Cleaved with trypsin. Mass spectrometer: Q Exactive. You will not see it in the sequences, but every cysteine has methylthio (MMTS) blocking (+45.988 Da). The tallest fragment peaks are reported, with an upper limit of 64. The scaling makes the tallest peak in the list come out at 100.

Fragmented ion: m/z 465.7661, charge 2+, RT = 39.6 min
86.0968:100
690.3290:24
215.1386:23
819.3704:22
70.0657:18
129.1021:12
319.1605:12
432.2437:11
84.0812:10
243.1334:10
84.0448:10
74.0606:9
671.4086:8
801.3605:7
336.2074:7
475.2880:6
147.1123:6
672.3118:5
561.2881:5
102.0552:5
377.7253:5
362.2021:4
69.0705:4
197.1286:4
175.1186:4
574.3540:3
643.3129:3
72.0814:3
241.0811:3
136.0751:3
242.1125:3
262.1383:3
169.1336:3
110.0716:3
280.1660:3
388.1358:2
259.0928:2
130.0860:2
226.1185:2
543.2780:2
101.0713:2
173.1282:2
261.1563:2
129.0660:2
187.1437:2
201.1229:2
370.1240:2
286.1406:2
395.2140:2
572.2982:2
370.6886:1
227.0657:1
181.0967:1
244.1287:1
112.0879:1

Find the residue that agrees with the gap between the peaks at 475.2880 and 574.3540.
A residue mass of 99.0684, that of valine (V), matches the observed gap of 99.0660.

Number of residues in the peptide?
It has 9 residues.

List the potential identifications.
1) ASTPVLTNK - 99%

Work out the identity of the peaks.
- imm. P, 70.07
- imm. V, 72.08
- imm. T, 74.06
- imm. K-NH3, 84.08
- imm. L/I, 86.10
- y1-H2O, 129.10
- y1-NH3, 130.09
- y1, 147.11
- internal-PV-CO, 169.13
- internal-LT-CO, 187.14
- internal-PV, 197.13
- internal-LT, 215.14
- b3-H2O, 242.11
- y2-NH3, 244.13
- y2, 261.16
- internal-STP, 286.14
- y6++, 336.21
- y3, 362.20
- y7-H2O++, 377.73
- y4, 475.29
- y5, 574.35
- y6, 671.41

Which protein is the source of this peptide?
3-hydroxy-3-methylglutaryl-coenzyme A reductase 1 (HMG1, P12683), residues 550 to 558.

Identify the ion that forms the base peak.
m/z 86.0968 is imm. L/I: the immonium ion of leucine or isoleucine.

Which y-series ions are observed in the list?
y1, y2, y3, y4, y5 and y6.